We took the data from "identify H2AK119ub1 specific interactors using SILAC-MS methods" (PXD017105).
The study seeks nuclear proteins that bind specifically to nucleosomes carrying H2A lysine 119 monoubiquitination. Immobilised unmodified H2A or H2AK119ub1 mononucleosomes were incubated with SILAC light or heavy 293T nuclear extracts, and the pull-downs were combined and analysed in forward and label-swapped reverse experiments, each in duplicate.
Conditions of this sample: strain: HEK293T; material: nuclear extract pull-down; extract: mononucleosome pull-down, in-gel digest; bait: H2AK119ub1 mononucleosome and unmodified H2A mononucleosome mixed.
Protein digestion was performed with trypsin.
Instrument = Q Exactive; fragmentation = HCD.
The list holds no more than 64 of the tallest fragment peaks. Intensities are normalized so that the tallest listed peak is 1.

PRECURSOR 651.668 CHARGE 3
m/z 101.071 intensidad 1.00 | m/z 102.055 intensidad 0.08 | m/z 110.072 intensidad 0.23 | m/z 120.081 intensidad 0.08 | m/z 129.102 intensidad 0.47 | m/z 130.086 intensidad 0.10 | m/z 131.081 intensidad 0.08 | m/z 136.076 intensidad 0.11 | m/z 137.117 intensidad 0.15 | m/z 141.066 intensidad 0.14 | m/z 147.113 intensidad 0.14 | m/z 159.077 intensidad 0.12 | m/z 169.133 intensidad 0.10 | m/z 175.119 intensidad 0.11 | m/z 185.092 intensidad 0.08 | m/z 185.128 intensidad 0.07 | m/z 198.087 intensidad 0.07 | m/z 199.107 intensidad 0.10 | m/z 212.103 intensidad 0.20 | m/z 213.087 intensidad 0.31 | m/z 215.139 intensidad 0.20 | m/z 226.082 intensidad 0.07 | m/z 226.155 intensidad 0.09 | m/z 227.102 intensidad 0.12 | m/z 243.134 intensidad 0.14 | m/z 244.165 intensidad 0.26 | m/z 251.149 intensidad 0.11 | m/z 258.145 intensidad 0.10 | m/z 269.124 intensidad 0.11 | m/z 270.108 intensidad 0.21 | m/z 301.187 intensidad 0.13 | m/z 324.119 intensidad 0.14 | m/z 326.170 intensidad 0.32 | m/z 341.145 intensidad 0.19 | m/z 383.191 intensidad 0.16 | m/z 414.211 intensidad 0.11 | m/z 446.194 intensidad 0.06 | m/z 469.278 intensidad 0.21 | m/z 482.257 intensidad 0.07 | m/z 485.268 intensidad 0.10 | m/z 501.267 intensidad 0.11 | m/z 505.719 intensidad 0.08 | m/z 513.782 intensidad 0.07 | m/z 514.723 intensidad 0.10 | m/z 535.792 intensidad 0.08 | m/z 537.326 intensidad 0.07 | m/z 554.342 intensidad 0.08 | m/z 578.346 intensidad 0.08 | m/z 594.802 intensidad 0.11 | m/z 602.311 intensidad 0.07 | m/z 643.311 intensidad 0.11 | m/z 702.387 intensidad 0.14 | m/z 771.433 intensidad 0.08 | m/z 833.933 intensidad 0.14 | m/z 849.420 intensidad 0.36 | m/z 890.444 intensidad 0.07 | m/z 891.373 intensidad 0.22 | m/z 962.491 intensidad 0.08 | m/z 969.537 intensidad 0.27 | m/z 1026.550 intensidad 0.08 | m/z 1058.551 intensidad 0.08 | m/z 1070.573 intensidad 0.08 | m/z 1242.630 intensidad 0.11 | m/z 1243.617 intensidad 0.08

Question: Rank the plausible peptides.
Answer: ASQPDLVD(+57.02)TPTSSKPQPK 85%

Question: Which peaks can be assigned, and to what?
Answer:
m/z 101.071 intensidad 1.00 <imm. Q> | m/z 102.055 intensidad 0.08 <?> | m/z 110.072 intensidad 0.23 <?> | m/z 120.081 intensidad 0.08 <?> | m/z 129.102 intensidad 0.47 <y1-H2O> | m/z 130.086 intensidad 0.10 <y1-NH3> | m/z 131.081 intensidad 0.08 <a2> | m/z 136.076 intensidad 0.11 <?> | m/z 137.117 intensidad 0.15 <?> | m/z 141.066 intensidad 0.14 <b2-H2O> | m/z 147.113 intensidad 0.14 <y1> | m/z 159.077 intensidad 0.12 <b2> | m/z 169.133 intensidad 0.10 <?> | m/z 175.119 intensidad 0.11 <?> | m/z 185.092 intensidad 0.08 <?> | m/z 185.128 intensidad 0.07 <?> | m/z 198.087 intensidad 0.07 <?> | m/z 199.107 intensidad 0.10 <?> | m/z 212.103 intensidad 0.20 <?> | m/z 213.087 intensidad 0.31 <?> | m/z 215.139 intensidad 0.20 <?> | m/z 226.082 intensidad 0.07 <?> | m/z 226.155 intensidad 0.09 <y2-H2O> | m/z 227.102 intensidad 0.12 <?> | m/z 243.134 intensidad 0.14 <?> | m/z 244.165 intensidad 0.26 <y2> | m/z 251.149 intensidad 0.11 <?> | m/z 258.145 intensidad 0.10 <?> | m/z 269.124 intensidad 0.11 <b3-H2O> | m/z 270.108 intensidad 0.21 <b3-NH3> | m/z 301.187 intensidad 0.13 <?> | m/z 324.119 intensidad 0.14 <?> | m/z 326.170 intensidad 0.32 <internal PDL> | m/z 341.145 intensidad 0.19 <internal QPD> | m/z 383.191 intensidad 0.16 <?> | m/z 414.211 intensidad 0.11 <?> | m/z 446.194 intensidad 0.06 <?> | m/z 469.278 intensidad 0.21 <y4> | m/z 482.257 intensidad 0.07 <?> | m/z 485.268 intensidad 0.10 <y9++> | m/z 501.267 intensidad 0.11 <internal PTSSK> | m/z 505.719 intensidad 0.08 <?> | m/z 513.782 intensidad 0.07 <?> | m/z 514.723 intensidad 0.10 <?> | m/z 535.792 intensidad 0.08 <y10++> | m/z 537.326 intensidad 0.07 <?> | m/z 554.342 intensidad 0.08 <?> | m/z 578.346 intensidad 0.08 <?> | m/z 594.802 intensidad 0.11 <?> | m/z 602.311 intensidad 0.07 <?> | m/z 643.311 intensidad 0.11 <?> | m/z 702.387 intensidad 0.14 <?> | m/z 771.433 intensidad 0.08 <y7> | m/z 833.933 intensidad 0.14 <y15++> | m/z 849.420 intensidad 0.36 <?> | m/z 890.444 intensidad 0.07 <?> | m/z 891.373 intensidad 0.22 <?> | m/z 962.491 intensidad 0.08 <?> | m/z 969.537 intensidad 0.27 <y9> | m/z 1026.550 intensidad 0.08 <?> | m/z 1058.551 intensidad 0.08 <?> | m/z 1070.573 intensidad 0.08 <y10> | m/z 1242.630 intensidad 0.11 <y11> | m/z 1243.617 intensidad 0.08 <?>

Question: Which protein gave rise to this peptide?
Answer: Proliferation marker protein Ki-67 (MKI67, P46013), residues 1739 to 1756.

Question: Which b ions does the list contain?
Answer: b2.

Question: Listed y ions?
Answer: y1, y2, y4, y7, y9, y10, y11 and y15.